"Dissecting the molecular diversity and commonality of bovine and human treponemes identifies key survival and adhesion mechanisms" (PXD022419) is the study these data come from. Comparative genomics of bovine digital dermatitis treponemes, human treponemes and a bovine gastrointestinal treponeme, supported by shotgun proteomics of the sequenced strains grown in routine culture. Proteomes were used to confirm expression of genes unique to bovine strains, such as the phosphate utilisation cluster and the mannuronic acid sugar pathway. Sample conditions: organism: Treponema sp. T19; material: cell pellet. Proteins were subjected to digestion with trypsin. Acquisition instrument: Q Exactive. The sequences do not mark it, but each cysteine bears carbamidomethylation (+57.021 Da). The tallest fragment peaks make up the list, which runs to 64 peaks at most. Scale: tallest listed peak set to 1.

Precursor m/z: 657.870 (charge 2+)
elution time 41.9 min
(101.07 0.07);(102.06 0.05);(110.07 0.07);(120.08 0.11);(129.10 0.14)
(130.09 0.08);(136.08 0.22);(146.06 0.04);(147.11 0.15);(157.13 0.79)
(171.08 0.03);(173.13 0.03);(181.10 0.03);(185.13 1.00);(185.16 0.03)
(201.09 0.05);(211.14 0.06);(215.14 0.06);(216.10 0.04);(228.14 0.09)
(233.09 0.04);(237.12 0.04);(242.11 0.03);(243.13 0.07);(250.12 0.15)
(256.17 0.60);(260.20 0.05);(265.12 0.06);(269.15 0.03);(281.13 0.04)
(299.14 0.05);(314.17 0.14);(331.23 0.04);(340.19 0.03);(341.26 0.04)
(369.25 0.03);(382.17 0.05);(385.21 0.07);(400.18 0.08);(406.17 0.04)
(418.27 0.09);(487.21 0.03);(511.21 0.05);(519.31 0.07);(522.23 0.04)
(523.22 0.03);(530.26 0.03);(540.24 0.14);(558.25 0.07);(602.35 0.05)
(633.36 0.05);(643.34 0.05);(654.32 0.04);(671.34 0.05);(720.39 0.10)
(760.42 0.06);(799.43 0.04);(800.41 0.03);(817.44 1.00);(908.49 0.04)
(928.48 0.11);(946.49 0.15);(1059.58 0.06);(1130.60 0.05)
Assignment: ALALEPSNTSALK
Estimated confidence: very strong
Other contenders: none close
Mods: none
Calculated mass: 1313.7191 Da
Matched intensity: 74%
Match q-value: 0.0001
From protein: Uncharacterized protein (HMPREF9195_01049, A0AA87TF90)
Precursor neutral mass: 1313.725 Da
Residues the ladder does not order: A1-L2
Assigned peaks: immonium E (102.06); y1-H2O (129.10); y1-NH3 (130.09); y1 (147.11); a2 (157.13); b2 (185.13); LE-CO internal (215.14); NT internal (216.10); LE internal (243.13); b3 (256.17); y2 (260.20); PSN-H2O internal (281.13); PSN internal (299.14); ALE internal (314.17); y3 (331.23); LEP internal (340.19); a4 (341.26); b4 (369.25); PSNT internal (400.18); y4 (418.27); PSNTS internal (487.21); y5 (519.31); PSNTSA internal (558.25); y6 (633.36); y7 (720.39); y8-H2O (799.43); y8-NH3 (800.41); y8 (817.44); y9-H2O (928.48); y9 (946.49); y10 (1059.58); y11 (1130.60)